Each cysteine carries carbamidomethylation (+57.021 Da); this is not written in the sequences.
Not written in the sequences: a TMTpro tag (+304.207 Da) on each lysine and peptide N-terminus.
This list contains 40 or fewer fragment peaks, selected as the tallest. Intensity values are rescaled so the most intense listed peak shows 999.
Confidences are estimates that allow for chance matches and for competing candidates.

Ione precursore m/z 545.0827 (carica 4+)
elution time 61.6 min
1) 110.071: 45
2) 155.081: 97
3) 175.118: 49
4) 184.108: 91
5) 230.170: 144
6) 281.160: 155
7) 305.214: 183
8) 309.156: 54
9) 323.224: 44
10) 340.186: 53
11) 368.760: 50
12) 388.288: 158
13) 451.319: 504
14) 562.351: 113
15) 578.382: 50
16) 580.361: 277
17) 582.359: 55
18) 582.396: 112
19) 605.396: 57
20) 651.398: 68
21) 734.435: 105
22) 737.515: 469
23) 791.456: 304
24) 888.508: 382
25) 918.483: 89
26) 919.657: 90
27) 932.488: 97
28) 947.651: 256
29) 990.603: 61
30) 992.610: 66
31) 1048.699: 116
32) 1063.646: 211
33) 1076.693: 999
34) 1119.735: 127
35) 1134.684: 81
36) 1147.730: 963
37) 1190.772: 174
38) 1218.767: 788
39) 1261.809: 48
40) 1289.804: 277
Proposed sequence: KPLEAAAPGT(-h2o)AEK
Estimated probability: 90%
Mods: dehydration on T10; Monoisotopic mass: 2176.3037 Da; Precursor error: -0.9 ppm; Share of listed intensity explained: 80%; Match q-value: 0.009; Source protein: Serpin H1 (Serpinh1, P19324); Position in protein: 22-34; Residues the ladder does not order: P2-L3
Peaks accounted for: 1076.693 is b4 | 1147.730 is b5 | 1218.767 is b6 | 451.319 is y1 | 737.515 is b1 | 888.508 is y6 | 791.456 is y5 | 580.361 is y2 | 1289.804 is b7 | 947.651 is b3 | 305.214 is tag ion | 1190.772 is a6 | 1119.735 is a5 | 1048.699 is a4 | 562.351 is y2-H2O | 734.435 is y4 | 155.081 is internal PG | 919.657 is a3 | 651.398 is y3 | 309.156 is internal APGT(-h2o) | 340.186 is internal PLE | 1261.809 is a7

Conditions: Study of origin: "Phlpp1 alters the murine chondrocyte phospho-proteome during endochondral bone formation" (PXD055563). Species sampled: Mus musculus. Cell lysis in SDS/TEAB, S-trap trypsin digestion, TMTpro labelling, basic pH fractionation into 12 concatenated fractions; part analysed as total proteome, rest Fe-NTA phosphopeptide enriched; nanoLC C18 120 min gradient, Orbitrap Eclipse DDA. The sample: material: chondrocytes; extract: total protein (unenriched); fraction: 10. Peptides were produced with trypsin as the protease.